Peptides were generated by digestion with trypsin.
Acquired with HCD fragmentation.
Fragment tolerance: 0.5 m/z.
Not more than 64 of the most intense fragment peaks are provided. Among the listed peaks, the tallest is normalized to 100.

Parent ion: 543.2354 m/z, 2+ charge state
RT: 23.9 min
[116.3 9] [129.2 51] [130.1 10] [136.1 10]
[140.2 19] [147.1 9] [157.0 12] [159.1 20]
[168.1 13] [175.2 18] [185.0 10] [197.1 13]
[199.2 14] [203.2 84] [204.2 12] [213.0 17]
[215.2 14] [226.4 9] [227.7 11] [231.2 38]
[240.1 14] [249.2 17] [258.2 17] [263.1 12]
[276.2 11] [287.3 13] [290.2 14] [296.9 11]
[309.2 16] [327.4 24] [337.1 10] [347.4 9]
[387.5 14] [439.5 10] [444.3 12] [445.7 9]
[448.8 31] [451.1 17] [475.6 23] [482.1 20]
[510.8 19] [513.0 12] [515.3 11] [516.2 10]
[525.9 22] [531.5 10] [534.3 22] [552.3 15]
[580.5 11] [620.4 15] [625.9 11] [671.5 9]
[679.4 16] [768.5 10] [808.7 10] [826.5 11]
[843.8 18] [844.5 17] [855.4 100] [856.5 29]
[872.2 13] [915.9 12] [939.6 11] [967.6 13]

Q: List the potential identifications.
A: TESSEFEEK
Chance of being right: 98%

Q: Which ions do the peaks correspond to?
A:
129.2  y1-H2O
147.1  y1
203.2  a2
213.0  b2-H2O
231.2  b2
258.2  y2-H2O
276.2  y2
290.2  a3
552.3  y4
768.5  y6
855.4  y7
856.5  y7 13C
939.6  b8